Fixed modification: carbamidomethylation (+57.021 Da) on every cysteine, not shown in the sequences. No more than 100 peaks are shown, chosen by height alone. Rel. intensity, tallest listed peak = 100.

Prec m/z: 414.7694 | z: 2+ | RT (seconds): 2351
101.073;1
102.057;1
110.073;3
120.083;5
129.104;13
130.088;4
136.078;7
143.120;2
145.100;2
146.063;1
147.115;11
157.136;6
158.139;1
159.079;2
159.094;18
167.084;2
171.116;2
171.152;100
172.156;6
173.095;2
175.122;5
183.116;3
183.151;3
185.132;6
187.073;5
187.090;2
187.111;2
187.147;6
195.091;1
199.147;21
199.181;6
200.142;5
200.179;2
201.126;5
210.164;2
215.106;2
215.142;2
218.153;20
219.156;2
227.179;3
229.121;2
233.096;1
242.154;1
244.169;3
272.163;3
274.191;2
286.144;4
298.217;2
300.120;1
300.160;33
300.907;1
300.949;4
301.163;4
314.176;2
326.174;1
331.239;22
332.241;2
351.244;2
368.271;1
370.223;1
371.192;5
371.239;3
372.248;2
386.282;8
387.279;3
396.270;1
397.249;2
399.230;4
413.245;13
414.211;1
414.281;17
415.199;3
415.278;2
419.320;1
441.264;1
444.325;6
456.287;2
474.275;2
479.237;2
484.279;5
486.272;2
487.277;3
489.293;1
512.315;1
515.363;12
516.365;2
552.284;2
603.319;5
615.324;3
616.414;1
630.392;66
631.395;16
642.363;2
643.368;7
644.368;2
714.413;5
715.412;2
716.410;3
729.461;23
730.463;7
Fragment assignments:
m/z 129.104: y1-H2O
m/z 130.088: y1-NH3
m/z 147.115: y1
m/z 157.136: int. AL-CO
m/z 158.139: int. AL-CO isotope
m/z 159.079: int. DA-CO
m/z 171.152: a2
m/z 172.156: a2 isotope
m/z 185.132: int. AL
m/z 187.073: int. DA
m/z 187.111: int. VD-CO
m/z 199.147: b2
m/z 199.181: int. LI-CO
m/z 200.142: y2-H2O
m/z 201.126: y2-NH3
m/z 215.106: int. VD
m/z 218.153: y2
m/z 219.156: y2 isotope
m/z 227.179: int. LI
m/z 286.144: int. VDA
m/z 298.217: int. ALI
m/z 300.160: int. DAL
m/z 301.163: int. DAL isotope
m/z 314.176: b3
m/z 331.239: y3
m/z 332.241: y3 isotope
m/z 399.230: int. VDAL
m/z 413.245: int. DALI
m/z 444.325: y4
m/z 515.363: y5
m/z 516.365: y5 isotope
m/z 630.392: y6
m/z 631.395: y6 isotope
m/z 729.461: y7
m/z 730.463: y7 isotope
Possible sequences:
1) VVDALIAK (50%)
2) VVDAILAK (50%)
The sequence fits with Ile and with Leu.
Measured neutral mass: 827.524 Da

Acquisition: Experimental condition: material: bacterial cells; medium: meat simulation medium; time: exponential growth phase. The protease used was trypsin. Instrument = Q Exactive HF-X; fragmentation = HCD.